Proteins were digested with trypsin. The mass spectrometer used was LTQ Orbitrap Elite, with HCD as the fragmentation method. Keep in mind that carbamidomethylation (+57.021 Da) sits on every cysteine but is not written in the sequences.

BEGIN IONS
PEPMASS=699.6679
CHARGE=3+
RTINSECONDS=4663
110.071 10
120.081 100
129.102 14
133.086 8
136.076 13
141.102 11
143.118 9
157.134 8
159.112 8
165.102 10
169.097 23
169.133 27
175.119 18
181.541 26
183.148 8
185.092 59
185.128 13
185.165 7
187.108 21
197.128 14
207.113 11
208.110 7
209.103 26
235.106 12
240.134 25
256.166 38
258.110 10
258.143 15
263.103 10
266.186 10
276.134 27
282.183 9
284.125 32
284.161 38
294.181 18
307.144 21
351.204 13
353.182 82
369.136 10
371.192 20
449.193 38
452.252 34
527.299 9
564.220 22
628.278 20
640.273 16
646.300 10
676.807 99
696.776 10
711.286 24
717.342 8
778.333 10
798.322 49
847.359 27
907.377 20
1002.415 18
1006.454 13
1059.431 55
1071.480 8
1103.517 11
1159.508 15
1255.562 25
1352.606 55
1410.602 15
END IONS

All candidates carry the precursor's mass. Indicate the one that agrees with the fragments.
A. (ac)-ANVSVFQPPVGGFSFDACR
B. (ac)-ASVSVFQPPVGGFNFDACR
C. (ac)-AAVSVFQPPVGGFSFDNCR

(ac)-AAVSVFQPPVGGFSFDNCR, candidate C. Counting the matched b and y ions gives 1 for A, 1 for B and 14 for C.

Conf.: 99%
What each peak is:
120.081,imm. F
159.112,internal VS-28
169.097,internal VS-18
169.133,internal PV-28
175.119,y_1
185.092,b_2
187.108,internal VS
197.128,internal PV
207.113,internal FS-28
235.106,internal FS
240.134,internal AVS-18
256.166,a_3
258.143,internal AVS
263.103,internal FD
276.134,internal FQ
284.161,b_3
294.181,internal PPV
351.204,internal PPVG
353.182,b_4-18
371.192,b_4
449.193,y_3
452.252,b_5-18
564.220,y_4
628.278,y_11^2
676.807,y_12^2
711.286,y_5
798.322,y_6
1002.415,y_8
1059.431,y_9
1255.562,y_11
1352.606,y_12